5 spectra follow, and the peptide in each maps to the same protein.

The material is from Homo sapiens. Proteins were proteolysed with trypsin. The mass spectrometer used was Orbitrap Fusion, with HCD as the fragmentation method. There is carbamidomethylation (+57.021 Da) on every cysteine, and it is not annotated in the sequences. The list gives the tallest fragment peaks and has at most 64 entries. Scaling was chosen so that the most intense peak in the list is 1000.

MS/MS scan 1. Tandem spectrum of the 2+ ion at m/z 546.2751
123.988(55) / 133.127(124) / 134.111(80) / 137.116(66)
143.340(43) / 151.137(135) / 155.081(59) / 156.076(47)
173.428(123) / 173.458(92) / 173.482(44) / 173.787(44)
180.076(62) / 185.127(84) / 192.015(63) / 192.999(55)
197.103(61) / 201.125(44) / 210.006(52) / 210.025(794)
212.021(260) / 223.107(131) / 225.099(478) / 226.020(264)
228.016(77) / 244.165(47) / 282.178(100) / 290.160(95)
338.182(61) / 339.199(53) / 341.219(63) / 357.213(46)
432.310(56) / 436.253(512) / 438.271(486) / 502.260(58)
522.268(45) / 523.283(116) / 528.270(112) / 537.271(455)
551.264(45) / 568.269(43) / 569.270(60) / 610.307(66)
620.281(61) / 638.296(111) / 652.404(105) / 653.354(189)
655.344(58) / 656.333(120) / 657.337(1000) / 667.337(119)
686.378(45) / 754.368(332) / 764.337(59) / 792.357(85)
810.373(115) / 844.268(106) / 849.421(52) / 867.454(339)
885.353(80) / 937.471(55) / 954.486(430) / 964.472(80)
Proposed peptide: HSLSGSSPGMK[Label:2H(4)], probability 0.99
Fragment matches: 151.137 (y1), 282.178 (y2), 339.199 (y3), 436.253 (y4), 523.283 (y5), 610.307 (y6), 667.337 (y7), 754.368 (y8), 867.454 (y9), 954.486 (y10), 225.099 (b2), 338.182 (b3), 569.270 (b6), 810.373 (b9), 133.127 (y1-H2O), 134.111 (y1-NH3), 937.471 (y10-NH3), 551.264 (b6-H2O), 638.296 (b7-H2O), 792.357 (b9-H2O), 197.103 (a2), 537.271 (precursor-H2O++), 155.081 (internal PG), 201.125 (internal SL)

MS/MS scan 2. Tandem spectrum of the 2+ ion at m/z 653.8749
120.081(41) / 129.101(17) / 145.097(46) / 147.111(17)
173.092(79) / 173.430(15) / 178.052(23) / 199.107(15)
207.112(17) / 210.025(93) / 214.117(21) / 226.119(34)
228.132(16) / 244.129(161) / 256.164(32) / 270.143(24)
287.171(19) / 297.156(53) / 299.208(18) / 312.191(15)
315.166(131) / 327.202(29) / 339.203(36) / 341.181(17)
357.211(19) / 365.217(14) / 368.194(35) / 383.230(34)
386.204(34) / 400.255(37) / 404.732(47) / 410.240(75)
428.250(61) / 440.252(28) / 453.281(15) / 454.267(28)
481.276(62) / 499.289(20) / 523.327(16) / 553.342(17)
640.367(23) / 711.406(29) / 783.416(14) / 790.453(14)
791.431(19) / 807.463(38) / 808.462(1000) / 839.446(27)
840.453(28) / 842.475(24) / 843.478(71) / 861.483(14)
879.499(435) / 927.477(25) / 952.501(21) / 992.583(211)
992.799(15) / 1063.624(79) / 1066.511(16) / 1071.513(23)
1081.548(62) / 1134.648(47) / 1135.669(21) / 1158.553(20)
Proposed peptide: TAAALAPASLTSAR[Label:13C(6)], probability 0.99
Fragment matches: 339.203 (y3), 440.252 (y4), 553.342 (y5), 640.367 (y6), 711.406 (y7), 808.462 (y8), 404.732 (y8++), 879.499 (y9), 992.583 (y10), 1063.624 (y11), 1134.648 (y12), 173.092 (b2), 244.129 (b3), 315.166 (b4), 428.250 (b5), 499.289 (b6), 790.453 (y8-H2O), 791.431 (y8-NH3), 861.483 (y9-H2O), 226.119 (b3-H2O), 297.156 (b4-H2O), 410.240 (b5-H2O), 481.276 (b6-H2O), 145.097 (a2), 287.171 (a4), 400.255 (a5), 214.117 (internal AAA), 256.164 (internal AAL), 327.202 (internal AAAL)

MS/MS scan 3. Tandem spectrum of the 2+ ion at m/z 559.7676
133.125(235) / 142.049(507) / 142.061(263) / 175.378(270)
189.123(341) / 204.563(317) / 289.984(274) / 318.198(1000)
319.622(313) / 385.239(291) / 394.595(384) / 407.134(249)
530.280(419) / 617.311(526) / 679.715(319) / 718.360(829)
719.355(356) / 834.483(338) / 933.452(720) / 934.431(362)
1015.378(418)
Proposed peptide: GQSQTSPDHR[Label:13C(6)], probability 0.99
Fragment matches: 318.198 (y2), 530.280 (y4), 617.311 (y5), 718.360 (y6), 933.452 (y8)

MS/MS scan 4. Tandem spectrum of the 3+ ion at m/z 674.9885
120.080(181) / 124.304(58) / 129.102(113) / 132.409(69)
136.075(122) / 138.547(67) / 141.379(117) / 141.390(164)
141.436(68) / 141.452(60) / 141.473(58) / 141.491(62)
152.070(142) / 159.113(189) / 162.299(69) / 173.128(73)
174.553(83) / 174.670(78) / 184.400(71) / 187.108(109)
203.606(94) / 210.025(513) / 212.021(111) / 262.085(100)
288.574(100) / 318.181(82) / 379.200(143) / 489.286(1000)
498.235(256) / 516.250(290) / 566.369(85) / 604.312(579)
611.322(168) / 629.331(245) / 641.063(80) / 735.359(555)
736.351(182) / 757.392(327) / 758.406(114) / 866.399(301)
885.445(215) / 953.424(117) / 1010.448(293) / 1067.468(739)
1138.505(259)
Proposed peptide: TPMSVLQQAGGSMMDGPGPR[Label:13C(6)], probability 0.99
Fragment matches: 489.286 (y5), 604.312 (y6), 735.359 (y7), 866.399 (y8), 953.424 (y9), 1010.448 (y10), 1067.468 (y11), 1138.505 (y12), 516.250 (b5), 629.331 (b6), 757.392 (b7), 885.445 (b8), 498.235 (b5-H2O), 611.322 (b6-H2O), 159.113 (internal SV-CO), 187.108 (internal SV)

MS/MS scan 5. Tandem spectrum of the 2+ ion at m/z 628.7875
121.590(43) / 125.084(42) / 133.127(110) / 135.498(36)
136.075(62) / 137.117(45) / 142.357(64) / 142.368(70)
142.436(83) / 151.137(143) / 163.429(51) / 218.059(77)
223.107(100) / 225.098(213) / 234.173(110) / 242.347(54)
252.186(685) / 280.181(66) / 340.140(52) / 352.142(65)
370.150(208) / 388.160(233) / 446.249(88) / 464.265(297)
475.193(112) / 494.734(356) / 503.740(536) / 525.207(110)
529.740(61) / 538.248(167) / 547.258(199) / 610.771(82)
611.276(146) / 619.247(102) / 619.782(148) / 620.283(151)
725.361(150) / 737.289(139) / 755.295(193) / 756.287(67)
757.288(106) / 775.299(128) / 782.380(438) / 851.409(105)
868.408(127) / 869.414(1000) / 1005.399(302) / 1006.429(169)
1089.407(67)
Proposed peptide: YSHSGSSSPDTK[Label:2H(4)], probability 0.99
Fragment matches: 151.137 (y1), 252.186 (y2), 464.265 (y4), 725.361 (y7), 782.380 (y8), 869.414 (y9), 503.740 (y10++), 547.258 (y11++), 388.160 (b3), 475.193 (b4), 619.247 (b6), 1005.399 (b10), 133.127 (y1-H2O), 234.173 (y2-H2O), 851.409 (y9-H2O), 494.734 (y10-H2O++), 538.248 (y11-H2O++), 370.150 (b3-H2O), 775.299 (b8-H2O), 223.107 (a2), 619.782 (precursor-H2O++), 225.098 (internal SH), 136.075 (immonium Y), 620.283 (precursor-H2O++ iso1)

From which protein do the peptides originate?
Serine/arginine repetitive matrix protein 2 (SRRM2, Q9UQ35).